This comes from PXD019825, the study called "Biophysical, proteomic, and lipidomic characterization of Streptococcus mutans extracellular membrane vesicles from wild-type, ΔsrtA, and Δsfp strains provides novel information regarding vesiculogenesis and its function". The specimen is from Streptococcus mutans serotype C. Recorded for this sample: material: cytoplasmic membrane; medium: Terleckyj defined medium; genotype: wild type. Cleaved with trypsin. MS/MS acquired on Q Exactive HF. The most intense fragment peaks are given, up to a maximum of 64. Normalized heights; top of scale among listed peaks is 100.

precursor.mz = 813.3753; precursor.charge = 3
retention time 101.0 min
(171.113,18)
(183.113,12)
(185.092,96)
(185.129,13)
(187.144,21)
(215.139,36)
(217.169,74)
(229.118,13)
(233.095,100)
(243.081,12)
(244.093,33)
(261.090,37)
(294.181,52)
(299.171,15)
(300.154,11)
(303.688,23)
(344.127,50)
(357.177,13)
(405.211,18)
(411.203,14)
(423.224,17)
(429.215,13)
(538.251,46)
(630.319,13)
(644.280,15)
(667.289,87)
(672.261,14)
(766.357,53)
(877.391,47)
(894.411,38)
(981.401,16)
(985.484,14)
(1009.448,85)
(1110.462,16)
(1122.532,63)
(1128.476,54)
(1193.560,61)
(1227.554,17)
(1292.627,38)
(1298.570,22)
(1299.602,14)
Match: EMTLNDGHTFVALDQVEDEFK, 0.99
Mods: none
Formula: C106H160N26O38S
Calculated mass: 2437.1108 Da
Precursor error: -2.7 ppm
Intensity explained: 76%
Bonds covered: 11 of 20
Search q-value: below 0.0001
Taxon: Streptococcus mutans
Matched peaks: 171.113 -> int VA, 185.129 -> int AL, 187.144 -> int TL-28, 215.139 -> int TL, 229.118 -> int LD, 233.095 -> a2, 243.081 -> b2-18, 244.093 -> int DQ, 261.090 -> b2, 294.181 -> y2, 300.154 -> int ALD, 344.127 -> b3-18, 357.177 -> int LDQ, 405.211 -> y3-18, 423.224 -> y3, 538.251 -> y4, 667.289 -> y5, 766.357 -> y6, 877.391 -> y7-17, 894.411 -> y7, 981.401 -> b9-18, 1009.448 -> y8, 1122.532 -> y9, 1128.476 -> b10-18, 1193.560 -> y10, 1227.554 -> b11-18, 1292.627 -> y11, 1298.570 -> b12-18